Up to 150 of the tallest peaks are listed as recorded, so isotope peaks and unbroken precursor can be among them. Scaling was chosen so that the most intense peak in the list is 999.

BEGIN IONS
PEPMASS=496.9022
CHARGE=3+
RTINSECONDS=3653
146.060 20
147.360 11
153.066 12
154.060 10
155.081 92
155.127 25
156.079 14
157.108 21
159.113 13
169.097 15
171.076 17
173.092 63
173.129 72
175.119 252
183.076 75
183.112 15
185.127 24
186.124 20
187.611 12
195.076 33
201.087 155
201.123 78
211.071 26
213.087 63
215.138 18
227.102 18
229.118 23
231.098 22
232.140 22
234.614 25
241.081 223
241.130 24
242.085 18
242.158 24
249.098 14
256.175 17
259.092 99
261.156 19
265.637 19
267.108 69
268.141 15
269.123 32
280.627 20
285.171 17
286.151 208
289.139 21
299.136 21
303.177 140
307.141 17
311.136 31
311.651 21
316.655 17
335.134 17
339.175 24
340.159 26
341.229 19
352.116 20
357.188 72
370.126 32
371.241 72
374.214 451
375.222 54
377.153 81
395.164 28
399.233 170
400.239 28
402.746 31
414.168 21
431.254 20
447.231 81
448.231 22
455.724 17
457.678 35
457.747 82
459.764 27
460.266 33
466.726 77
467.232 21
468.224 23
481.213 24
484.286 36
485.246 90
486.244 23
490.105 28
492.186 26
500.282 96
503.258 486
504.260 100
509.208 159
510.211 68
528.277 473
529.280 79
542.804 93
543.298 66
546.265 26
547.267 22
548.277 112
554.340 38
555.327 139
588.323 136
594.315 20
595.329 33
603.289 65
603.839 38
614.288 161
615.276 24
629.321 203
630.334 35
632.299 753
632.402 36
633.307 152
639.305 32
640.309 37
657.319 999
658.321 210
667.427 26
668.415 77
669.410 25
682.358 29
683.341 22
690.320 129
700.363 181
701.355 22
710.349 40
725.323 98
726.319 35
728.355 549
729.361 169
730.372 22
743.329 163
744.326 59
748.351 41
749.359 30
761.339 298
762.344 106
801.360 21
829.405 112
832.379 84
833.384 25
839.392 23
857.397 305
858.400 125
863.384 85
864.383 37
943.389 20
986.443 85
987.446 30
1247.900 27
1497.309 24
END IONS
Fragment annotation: 175.12 = y1; 303.18 = y2; 374.21 = y3; 187.61 = y3++; 503.26 = y4; 632.30 = y5; 316.66 = y5++; 761.34 = y6; 832.38 = y7; 481.21 = y8++; 286.15 = b2; 399.23 = b3; 528.28 = b4; 657.32 = b5; 728.36 = b6; 857.40 = b7; 986.44 = b8; 157.11 = y1-H2O; 357.19 = y3-NH3; 485.25 = y4-H2O; 614.29 = y5-H2O; 615.28 = y5-NH3; 743.33 = y6-H2O; 268.14 = b2-H2O; 269.12 = b2-NH3; 639.31 = b5-H2O; 710.35 = b6-H2O; 839.39 = b7-H2O; 371.24 = a3; 500.28 = a4; 629.32 = a5; 700.36 = a6; 829.41 = a7; 173.09 = internal EA-CO; 183.08 = internal EA-H2O; 201.09 = internal EA; 231.10 = internal EE-CO; 241.08 = internal EE-H2O; 259.09 = internal EE; 242.09 = internal EE-H2O M+1; 400.24 = b3 M+1; 504.26 = y4 M+1; 529.28 = b4 M+1; 633.31 = y5 M+1; 658.32 = b5 M+1; 729.36 = b6 M+1; 762.34 = y6 M+1; 833.38 = y7 M+1; 858.40 = b7 M+1; 987.45 = b8 M+1
Interpretation: RQ(+0.98)LEEAEEEAQR
Assignment confidence: almost certain, 99%
Modifications: deamidation on Q2
Chemical formula: C59H97N19O26
Error: -0.3 ppm
Explained intensity: 68%
Cleavages seen: 10 of 11
Protein match: Myosin-9 (MYH9, P35579)
Protein positions: 1877-1888
Neutral mass: 1487.685 Da
Order not fixed by the main ion series: R1-Q2

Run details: Source organism: Homo sapiens. Sample details: strain: U2OS; material: whole cell lysate; method: SILAC (light vs heavy arginine), Q Exactive Top10 DDA. Peptides were produced with trypsin as the protease. Peptides were fragmented with HCD.